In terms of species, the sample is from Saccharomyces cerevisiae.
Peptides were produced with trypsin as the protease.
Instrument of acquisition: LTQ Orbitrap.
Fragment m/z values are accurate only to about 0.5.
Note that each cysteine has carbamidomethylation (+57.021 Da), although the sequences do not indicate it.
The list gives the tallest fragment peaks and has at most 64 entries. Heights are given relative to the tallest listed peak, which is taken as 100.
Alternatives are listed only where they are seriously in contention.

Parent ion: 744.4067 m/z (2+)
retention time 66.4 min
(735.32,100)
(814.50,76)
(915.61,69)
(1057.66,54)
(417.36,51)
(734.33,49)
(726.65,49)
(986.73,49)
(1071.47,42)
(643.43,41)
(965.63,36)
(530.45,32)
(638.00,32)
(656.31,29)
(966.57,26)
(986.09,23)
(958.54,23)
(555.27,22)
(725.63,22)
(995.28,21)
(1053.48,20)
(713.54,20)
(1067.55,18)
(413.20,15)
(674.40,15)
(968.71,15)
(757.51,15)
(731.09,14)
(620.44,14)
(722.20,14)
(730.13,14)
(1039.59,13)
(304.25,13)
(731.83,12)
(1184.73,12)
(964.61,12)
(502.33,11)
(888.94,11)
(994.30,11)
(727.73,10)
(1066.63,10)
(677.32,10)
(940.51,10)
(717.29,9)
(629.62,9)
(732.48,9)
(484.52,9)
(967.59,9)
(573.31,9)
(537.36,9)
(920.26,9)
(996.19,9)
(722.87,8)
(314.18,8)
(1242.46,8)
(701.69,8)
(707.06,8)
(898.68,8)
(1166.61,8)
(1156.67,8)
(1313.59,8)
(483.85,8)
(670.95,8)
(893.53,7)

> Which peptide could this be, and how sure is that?
TETVAATGNIIIER
Posterior probability: 0.99

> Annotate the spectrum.
304.25 [y2 or a3]; 314.18 [b3-H2O]; 413.20 [b4-H2O]; 417.36 [y3]; 502.33 [b5]; 530.45 [y4]; 555.27 [b6-H2O]; 573.31 [b6]; 629.62 [y12²⁺]; 643.43 [y5]; 656.31 [b7-H2O]; 674.40 [b7]; 735.32 [parent-H2O²⁺]; 757.51 [y6]; 814.50 [y7]; 898.68 [y8-NH3]; 915.61 [y8]; 940.51 [b10-H2O]; 958.54 [b10]; 986.73 [y9]; 1057.66 [y10]; 1166.61 [b12-H2O]; 1184.73 [b12]; 1313.59 [b13]

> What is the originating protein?
Glucosamine 6-phosphate N-acetyltransferase (GNA1, P43577), residues 72 to 85.

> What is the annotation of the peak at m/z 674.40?
The annotation at m/z 674.40 is b7, which stands for the first 7 residues (TETVAAT), charge 1+.